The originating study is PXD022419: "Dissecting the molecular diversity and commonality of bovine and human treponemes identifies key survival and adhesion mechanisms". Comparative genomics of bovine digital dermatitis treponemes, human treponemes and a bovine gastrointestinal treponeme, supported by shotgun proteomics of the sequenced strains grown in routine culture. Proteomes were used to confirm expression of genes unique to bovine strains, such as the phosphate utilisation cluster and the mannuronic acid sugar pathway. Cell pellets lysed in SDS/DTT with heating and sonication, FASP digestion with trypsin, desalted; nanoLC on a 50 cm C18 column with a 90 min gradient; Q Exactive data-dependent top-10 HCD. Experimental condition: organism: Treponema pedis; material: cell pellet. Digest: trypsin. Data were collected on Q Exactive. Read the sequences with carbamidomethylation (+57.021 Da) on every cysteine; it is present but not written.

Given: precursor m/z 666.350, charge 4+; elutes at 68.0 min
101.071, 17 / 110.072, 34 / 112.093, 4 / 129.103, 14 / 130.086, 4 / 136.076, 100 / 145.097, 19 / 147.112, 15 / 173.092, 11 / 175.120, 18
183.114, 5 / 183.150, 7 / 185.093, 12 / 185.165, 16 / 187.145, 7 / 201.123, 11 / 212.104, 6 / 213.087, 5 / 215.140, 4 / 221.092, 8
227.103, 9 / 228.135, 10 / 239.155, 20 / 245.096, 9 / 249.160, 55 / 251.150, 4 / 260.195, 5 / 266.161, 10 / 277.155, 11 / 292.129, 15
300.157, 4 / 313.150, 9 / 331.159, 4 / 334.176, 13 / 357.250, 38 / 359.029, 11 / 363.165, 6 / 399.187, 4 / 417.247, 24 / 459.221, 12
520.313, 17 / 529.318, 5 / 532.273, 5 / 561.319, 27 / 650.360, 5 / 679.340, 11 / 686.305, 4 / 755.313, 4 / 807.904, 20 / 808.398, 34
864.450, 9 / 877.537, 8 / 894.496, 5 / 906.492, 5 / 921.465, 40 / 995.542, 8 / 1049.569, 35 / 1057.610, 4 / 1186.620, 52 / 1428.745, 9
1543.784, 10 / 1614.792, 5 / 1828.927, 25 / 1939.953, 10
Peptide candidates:
- LYGAVTTQTIADELHKLEFDIER, probability 99%
Formula: C119H188N30O39; Explained intensity: 67%; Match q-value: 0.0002; From protein: Large ribosomal subunit protein bL9 (rplI, S6A8J5); Position in protein: 89-111; Observed mass: 2661.371 Da; Order taken from the database: L1-Y2, A4-Q8, I21-E22
Identified fragments:
imm. Y	136.076
a_2	249.160
y_9	1186.620
y_7	921.465
y_8	1049.569
y_6	808.398
imm. H	110.072
y_15	1828.927
y_3	417.247
y_13^2	807.904
y_1	175.120
imm. Q	101.071
YGA internal	292.129
b_3	334.176
VT internal	201.123
y_5	679.340
b_2	277.155
y_16-NH3	1939.953
HK internal	266.161
y_12	1543.784
GAV internal	228.135
y_11	1428.745
TTQ-H2O internal	313.150
y_14^2	864.450
YG internal	221.092
TI-CO internal	187.145
y_4	532.273
y_13	1614.792
VT-H2O internal	183.114
y_10^2	650.360
LH internal	251.150
TTQ internal	331.159
IAD internal	300.157
TI internal	215.140